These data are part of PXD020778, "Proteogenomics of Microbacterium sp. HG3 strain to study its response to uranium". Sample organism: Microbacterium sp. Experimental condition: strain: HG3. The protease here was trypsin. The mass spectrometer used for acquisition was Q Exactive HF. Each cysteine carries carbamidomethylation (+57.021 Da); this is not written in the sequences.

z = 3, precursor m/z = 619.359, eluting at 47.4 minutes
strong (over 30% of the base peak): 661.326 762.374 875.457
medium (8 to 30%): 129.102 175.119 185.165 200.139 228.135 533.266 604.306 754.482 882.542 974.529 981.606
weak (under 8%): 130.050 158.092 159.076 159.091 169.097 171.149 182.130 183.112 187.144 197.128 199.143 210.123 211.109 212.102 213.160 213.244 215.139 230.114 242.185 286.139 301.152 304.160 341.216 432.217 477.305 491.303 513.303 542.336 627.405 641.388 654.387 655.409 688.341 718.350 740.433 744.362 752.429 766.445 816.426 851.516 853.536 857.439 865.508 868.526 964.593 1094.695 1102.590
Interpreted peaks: 175.119 y1 +R | 304.160 y2 +E | 432.217 y3 +Q | 533.266 y4 +T | 604.306 y5 +A | 661.326 y6 +G | 762.374 y7 +T | 875.457 y8 +I | 974.529 y9 +V | 1102.590 y10 +Q | 242.185 b2 +IK | 542.336 b5 +KGD | 655.409 b6 +L | 754.482 b7 +V | 882.542 b8 +Q | 981.606 b9 +V | 491.303 b9^2 | 1094.695 b10 +I | 158.092 y1-17 | 744.362 y7-18 | 857.439 y8-18 | 865.508 b8-17 | 964.593 b9-17 | 159.076 int(TG) | 185.165 int(LV-28) | 187.144 int(IT-28) | 197.128 int(IT-18) | 200.139 int(VQ-28) | 212.102 int(TQ-18) | 213.160 int(LV) | 215.139 int(IT) | 228.135 int(VQ) | 230.114 int(TQ) | 286.139 int(GDL) | 301.152 int(KGD) | 341.216 int(LVQ)
Candidates, best first:
* IKKGDLVQVITGATQER (high)
Modified residues: none
Calculated monoisotopic mass: 1855.0527 Da
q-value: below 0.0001
Protein: 50S ribosomal protein L24 (rplX, A0ACD4B493)
Position in protein: 4-20